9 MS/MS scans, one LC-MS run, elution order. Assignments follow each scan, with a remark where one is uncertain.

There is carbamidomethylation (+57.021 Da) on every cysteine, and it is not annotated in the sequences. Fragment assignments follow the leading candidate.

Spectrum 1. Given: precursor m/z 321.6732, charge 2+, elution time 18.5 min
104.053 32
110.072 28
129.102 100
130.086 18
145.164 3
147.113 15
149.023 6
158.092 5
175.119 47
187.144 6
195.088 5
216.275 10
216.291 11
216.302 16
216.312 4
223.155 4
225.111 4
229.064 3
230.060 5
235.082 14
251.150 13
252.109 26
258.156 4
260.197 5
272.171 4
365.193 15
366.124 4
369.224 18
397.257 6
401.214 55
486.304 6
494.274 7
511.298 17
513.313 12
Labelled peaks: no assignments
Top candidate: unassigned

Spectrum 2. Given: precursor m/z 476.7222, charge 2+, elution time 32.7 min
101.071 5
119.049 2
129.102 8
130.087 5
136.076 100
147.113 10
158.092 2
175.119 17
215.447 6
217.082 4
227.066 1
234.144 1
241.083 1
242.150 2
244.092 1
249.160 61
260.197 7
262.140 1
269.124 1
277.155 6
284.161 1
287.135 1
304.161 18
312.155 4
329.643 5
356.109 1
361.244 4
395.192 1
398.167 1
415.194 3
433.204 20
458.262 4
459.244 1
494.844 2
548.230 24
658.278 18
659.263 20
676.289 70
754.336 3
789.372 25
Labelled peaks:
101.07: Q immonium
136.08: Y immonium
158.09: y1-17
175.12: y1
242.15: internal LQ
244.09: internal QD
249.16: a2
277.16: b2
287.14: y2-17
304.16: y2
329.64: y5-18^2
395.19: y6^2
415.19: y3-18
433.20: y3
548.23: y4
658.28: y5-18
659.26: y5-17
676.29: y5
789.37: y6
Top candidate: YLQDEER (high, 98%)
Formula: C40H61N11O16 | Mass error: +0.1 ppm | Bond coverage: 6 of 6

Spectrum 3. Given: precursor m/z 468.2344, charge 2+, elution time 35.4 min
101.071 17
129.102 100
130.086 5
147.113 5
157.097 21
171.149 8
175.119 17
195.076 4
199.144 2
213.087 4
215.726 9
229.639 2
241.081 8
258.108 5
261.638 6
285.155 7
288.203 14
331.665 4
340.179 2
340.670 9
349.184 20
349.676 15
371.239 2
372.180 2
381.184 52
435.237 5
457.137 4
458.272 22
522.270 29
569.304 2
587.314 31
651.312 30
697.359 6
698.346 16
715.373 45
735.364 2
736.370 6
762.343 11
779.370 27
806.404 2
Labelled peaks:
101.07: Q immonium
129.10: a2
157.10: b2
175.12: y1
229.64: y4-64^2
258.11: internal QE
261.64: y4^2
285.16: b3
288.20: y2
371.24: y3-64
381.18: y6-18^2
435.24: y3
458.27: y4-64
522.27: y4
587.31: y5-64
651.31: y5
715.37: y6-64
762.34: y6-17
779.37: y6
Top candidate: GVQESM(+15.99)LR (fairly high, 95%)
Formula: C37H66N12O14S | Mass error: +0.0 ppm | Bond coverage: 6 of 7

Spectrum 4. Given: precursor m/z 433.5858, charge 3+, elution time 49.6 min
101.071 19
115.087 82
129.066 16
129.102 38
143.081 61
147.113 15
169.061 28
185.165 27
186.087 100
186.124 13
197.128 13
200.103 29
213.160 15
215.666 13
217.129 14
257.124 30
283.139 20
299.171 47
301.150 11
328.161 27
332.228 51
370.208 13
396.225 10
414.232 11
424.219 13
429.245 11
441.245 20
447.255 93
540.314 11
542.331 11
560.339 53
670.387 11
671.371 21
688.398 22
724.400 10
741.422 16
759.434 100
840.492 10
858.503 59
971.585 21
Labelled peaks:
101.07: a2
129.07: b2
129.10: y1-18
147.11: y1
200.10: b3
370.21: b5
441.25: b6
540.31: b7
741.42: y9-18
759.43: y9
840.49: y10-18
858.50: y10
Top candidate: GAAIGAVGGGVLSAAK (fairly high, 90%)
Formula: C56H99N17O18 | Mass error: +0.1 ppm | Bond coverage: 6 of 15

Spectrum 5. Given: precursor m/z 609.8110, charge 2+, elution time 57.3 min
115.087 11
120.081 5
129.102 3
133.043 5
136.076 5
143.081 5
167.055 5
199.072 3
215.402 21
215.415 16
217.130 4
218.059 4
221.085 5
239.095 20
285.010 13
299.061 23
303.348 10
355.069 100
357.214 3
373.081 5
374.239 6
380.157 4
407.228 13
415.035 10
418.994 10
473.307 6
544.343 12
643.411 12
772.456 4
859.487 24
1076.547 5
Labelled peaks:
129.10: y1-18
357.21: y3-17
374.24: y3
473.31: y4
544.34: y5
643.41: y6
Top candidate: NMESNVAVVQK (fairly high, 90%)
Formula: C50H87N15O18S | Mass error: +0.0 ppm | Bond coverage: 4 of 10

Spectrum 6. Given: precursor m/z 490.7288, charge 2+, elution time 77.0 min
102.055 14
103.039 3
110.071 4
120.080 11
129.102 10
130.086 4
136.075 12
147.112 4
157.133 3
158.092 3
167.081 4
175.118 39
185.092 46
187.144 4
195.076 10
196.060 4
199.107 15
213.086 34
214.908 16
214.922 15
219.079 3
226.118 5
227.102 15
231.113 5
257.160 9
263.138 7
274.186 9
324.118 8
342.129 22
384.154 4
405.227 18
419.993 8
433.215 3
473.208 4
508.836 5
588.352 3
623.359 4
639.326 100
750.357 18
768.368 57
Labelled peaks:
102.06: E immonium
120.08: F immonium
158.09: y1-17
175.12: y1
185.09: a2
195.08: b2-18
199.11: internal PE-28
213.09: b2
219.08: internal SM
227.10: internal PE
257.16: y2-17
274.19: y2
324.12: b3-18
342.13: b3
405.23: y3
433.22: y7^2
639.33: y5
750.36: y6-18
768.37: y6
Top candidate: DPEFSMVR (fairly high, 90%)
Formula: C42H65N11O14S | Mass error: -0.3 ppm | Bond coverage: 6 of 7

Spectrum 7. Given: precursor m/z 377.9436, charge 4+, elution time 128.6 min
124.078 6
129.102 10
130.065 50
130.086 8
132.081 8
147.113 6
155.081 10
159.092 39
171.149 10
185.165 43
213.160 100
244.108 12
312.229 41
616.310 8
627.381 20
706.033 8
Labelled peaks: no assignments
Top candidate: unknown

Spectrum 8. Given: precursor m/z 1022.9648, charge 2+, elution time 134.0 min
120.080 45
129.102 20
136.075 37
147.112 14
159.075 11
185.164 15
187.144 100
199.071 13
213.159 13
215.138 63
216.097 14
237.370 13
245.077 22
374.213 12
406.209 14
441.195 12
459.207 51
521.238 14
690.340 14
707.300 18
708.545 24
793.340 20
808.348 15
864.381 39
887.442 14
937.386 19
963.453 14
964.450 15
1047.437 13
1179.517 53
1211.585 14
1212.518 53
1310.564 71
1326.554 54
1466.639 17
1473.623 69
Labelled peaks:
120.08: F immonium
129.10: y1-18
147.11: y1
406.21: y3
441.20: b4-18
459.21: b4
521.24: y4
707.30: y6
808.35: y7
937.39: y8
963.45: b8-17
964.45: b8-17 13C
1047.44: y9-18
1212.52: y10
1326.55: y11
1473.62: y12
Top candidate: SLEEIFNFQETADDCVK (high, 99%)
Formula: C88H133N21O33S | Mass error: +2.7 ppm | Bond coverage: 10 of 16

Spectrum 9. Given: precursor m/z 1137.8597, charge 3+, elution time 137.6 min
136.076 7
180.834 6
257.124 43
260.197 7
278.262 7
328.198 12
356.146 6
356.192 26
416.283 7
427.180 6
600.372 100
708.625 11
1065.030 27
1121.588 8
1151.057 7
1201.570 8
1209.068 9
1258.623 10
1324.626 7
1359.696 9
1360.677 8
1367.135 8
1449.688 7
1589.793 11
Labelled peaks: no assignments
Top candidate: unknown

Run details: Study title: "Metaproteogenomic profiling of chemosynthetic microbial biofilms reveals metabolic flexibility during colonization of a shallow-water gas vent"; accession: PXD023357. Proteins extracted in Laemmli buffer with DTT, sonication, 95 °C, then urea; SDS-PAGE in-gel tryptic digest; label-free nanoLC-MS/MS on C18 with Q Exactive HF, data-dependent top-20 HCD; X!Tandem search against metagenomes. Sample details: organism: microbial mat metagenome (Epsilon- and Gammaproteobacteria); material: filamentous microbial biofilm; setting: shallow-water marine gas vent, about 3 m depth; extract: total protein, Laemmli buffer and urea, in-gel trypsin digest; method: label-free nanoLC-MS/MS, C18, Q Exactive HF, data-dependent acquisition. The digestion used trypsin.